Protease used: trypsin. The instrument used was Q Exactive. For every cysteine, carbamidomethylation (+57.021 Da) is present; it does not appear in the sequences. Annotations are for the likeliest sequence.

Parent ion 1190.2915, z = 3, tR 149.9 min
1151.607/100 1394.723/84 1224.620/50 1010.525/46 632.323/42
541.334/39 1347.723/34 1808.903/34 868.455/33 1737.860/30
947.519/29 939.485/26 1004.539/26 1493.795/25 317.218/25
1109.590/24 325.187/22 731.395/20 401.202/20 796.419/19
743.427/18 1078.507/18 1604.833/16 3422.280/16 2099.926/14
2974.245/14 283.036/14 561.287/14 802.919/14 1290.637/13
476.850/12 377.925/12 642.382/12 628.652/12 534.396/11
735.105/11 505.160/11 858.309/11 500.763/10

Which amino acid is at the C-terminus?
It is lysine (K).

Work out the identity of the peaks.
y3: 317.218
y5: 561.287
y6: 632.323
y7: 731.395
y8: 868.455
y9: 939.485
y10: 1010.525
y11: 1109.590
y12: 1224.620
y14: 1394.723
y15: 1493.795
y17: 1737.860
y18: 1808.903
b5: 541.334
b6: 642.382
b7: 743.427
b9: 947.519
b10: 1004.539
b11: 1151.607
b13: 1347.723
y16-H2O: 1604.833
y16-H2O++: 802.919
int. PVGA: 325.187
int. DALT: 401.202

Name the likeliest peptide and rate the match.
1. KLDALTTGFGFPVGAATLADEVGIDVAAHVAEDLGK: high, 99%